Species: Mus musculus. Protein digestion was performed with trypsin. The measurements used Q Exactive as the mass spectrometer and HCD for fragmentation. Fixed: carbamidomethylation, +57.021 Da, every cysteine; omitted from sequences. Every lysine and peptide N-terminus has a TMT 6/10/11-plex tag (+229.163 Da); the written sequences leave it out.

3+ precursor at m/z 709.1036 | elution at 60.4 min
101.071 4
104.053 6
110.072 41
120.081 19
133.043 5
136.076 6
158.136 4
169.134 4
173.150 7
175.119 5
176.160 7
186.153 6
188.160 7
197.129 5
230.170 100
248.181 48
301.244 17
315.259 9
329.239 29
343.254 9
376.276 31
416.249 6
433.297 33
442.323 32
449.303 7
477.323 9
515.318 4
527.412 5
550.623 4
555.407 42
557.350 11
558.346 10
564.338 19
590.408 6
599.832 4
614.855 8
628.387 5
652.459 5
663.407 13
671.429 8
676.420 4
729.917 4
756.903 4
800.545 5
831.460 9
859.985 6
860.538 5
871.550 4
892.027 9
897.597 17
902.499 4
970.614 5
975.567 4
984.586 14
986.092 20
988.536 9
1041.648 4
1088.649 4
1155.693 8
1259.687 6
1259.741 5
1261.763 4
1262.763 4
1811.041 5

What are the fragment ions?
  376.276 y1 +K
  477.323 y2 +T
  590.408 y3 +I
  800.545 y5 +PL
  897.597 y6 +P
  449.303 y6^2
  892.027 y14^2
  343.254 b1 +L
  558.346 b4 +SGA
  671.429 b5 +L
  831.460 b6 +C
  614.855 b9^2 +LQR
  315.259 a1
  101.071 Imm-Q
  133.043 Imm-C(cam)
  230.170 intact tag

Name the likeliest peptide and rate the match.
LSGALCLQRPPLITK, confident

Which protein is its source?
Large ribosomal subunit protein mL46 (Mrpl46, Q9EQI8), residues 45 to 59.

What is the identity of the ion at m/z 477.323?
The annotation at m/z 477.323 is y2, which stands for the last 2 residues (TK), charge 1+.

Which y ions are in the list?
y1, y2, y3, y5, y6 and y14.

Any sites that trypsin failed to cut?
No, none.